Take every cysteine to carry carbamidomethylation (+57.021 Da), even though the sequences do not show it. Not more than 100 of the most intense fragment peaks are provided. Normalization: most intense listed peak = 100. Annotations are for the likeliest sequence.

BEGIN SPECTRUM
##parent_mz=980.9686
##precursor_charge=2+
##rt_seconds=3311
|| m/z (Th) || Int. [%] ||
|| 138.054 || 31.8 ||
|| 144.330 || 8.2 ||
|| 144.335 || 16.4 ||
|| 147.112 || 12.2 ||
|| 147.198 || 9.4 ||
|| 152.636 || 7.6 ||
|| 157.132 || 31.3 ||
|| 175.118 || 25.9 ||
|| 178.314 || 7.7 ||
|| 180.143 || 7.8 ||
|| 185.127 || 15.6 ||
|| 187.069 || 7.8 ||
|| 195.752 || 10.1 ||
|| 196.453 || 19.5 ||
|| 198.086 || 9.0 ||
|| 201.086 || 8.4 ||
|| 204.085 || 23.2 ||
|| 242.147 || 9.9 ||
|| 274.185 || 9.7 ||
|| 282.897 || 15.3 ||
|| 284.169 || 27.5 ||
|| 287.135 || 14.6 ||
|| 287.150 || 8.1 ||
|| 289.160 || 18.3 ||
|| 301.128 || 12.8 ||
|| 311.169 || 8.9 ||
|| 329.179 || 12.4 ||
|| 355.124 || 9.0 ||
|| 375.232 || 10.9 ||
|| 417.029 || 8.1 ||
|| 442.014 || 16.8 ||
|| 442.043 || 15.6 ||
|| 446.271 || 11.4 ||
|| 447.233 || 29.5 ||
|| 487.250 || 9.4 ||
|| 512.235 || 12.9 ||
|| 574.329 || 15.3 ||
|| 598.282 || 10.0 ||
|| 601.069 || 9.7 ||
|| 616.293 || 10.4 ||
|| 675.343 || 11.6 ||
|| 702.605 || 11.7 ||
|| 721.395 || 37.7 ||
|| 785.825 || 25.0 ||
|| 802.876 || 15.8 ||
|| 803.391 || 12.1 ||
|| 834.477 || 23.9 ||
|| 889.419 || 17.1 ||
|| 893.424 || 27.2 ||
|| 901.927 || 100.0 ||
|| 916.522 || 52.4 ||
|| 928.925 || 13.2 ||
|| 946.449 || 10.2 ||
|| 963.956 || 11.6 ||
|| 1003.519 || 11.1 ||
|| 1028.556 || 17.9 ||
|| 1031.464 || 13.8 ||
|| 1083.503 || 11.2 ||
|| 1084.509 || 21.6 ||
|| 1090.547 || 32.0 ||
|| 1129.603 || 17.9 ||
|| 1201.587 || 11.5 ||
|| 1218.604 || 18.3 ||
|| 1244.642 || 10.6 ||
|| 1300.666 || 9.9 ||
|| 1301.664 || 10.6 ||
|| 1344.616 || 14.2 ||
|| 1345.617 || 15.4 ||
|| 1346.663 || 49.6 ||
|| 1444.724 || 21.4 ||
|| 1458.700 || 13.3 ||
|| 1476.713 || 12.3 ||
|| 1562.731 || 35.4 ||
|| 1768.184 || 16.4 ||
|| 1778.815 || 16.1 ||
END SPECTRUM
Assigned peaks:
- y1, 175.118
- y2, 274.185
- y3, 375.232
- y4, 446.271
- y6, 574.329
- y7, 721.395
- y8, 834.477
- y10, 1028.556
- y11, 1129.603
- y13, 1300.666
- y15, 1444.724
- y16++, 802.876
- y18++, 901.927
- y19-NH3++, 928.925
- y13 M+1, 1301.664
Ranked matches: {"SAPTCGSGNTGHIFGAATVR": 0.99}
Modifications: only the fixed ones | Theoretical neutral mass: 1959.9221 Da | Precursor mass error: +0.3 ppm | Source protein: Eosinophil peroxidase-like (LOC115581872, A0A671V1D3) | Residues: 325-344 | Measured neutral mass: 1959.923 Da

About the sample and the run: Origin (species): Sparus aurata. The sample: material: skin mucus; treatment: hypoxia. Proteolysis was carried out with trypsin. Instrument of acquisition: Q Exactive.